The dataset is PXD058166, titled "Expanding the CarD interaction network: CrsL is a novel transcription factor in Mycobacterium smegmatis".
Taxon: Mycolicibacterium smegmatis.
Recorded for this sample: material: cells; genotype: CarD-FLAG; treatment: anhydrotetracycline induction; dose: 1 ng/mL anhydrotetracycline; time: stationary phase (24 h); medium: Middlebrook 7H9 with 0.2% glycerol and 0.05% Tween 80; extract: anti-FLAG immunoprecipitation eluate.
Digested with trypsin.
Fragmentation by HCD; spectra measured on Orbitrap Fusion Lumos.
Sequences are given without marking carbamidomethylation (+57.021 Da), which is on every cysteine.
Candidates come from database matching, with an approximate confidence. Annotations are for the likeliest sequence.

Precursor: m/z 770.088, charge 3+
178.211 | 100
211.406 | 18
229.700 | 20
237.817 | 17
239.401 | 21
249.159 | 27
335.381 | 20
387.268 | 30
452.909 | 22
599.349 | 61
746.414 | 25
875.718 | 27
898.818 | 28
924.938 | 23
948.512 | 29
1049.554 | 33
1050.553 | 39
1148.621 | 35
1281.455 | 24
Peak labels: {"387.268": "y(3) +IVR", "599.349": "y(5) +PD", "746.414": "y(6) +F", "948.512": "y(8) +TT", "1049.554": "y(9) +T", "1148.621": "y(10) +V", "249.159": "a(2)", "1050.553": "y(9) M+1"}
Peptide call: LYAALAQTGATVVTTTFPDIVR
Confidence in the match: 90%
Mods: none
Molecular formula: C105H170N26O32
Calculated mass: 2307.2474 Da
Share of listed intensity explained: 47%
Bond coverage: 6 of 21
Taxon: Mycolicibacterium smegmatis